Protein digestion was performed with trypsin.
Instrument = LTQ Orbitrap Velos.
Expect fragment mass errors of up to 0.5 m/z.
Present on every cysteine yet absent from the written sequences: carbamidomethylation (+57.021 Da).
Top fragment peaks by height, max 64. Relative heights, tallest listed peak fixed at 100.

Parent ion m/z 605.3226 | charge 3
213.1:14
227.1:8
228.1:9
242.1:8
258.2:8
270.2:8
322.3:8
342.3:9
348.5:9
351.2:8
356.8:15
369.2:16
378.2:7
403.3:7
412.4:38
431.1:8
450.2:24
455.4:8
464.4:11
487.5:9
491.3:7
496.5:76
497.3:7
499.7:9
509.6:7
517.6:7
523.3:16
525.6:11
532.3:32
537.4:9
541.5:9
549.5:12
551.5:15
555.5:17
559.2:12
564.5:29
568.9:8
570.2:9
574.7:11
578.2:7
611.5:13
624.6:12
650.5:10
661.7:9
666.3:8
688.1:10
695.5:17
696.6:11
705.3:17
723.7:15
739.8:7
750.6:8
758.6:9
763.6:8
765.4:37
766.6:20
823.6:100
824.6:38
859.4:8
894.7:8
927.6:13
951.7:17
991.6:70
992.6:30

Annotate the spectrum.
m/z 823.6: b8
m/z 496.5: y8++
m/z 991.6: y8
m/z 824.6: b8 13C
m/z 412.4: b8++
m/z 765.4: y6
m/z 532.3: y4-NH3
m/z 992.6: y8 13C
m/z 450.2: y3
m/z 766.6: y6 13C
m/z 695.5: b7
m/z 369.2: b3
m/z 523.3: b5
m/z 723.7: y13++
m/z 213.1: b2
m/z 549.5: y4
m/z 624.6: b6 or b12-H2O++
m/z 525.6: b10++
m/z 650.5: y5
m/z 348.5: b7++
m/z 322.3: y2
m/z 894.7: y7
m/z 351.2: b3-H2O
m/z 403.3: b8-H2O++

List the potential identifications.
LVRPGTAQPEDTVQFR (0.99)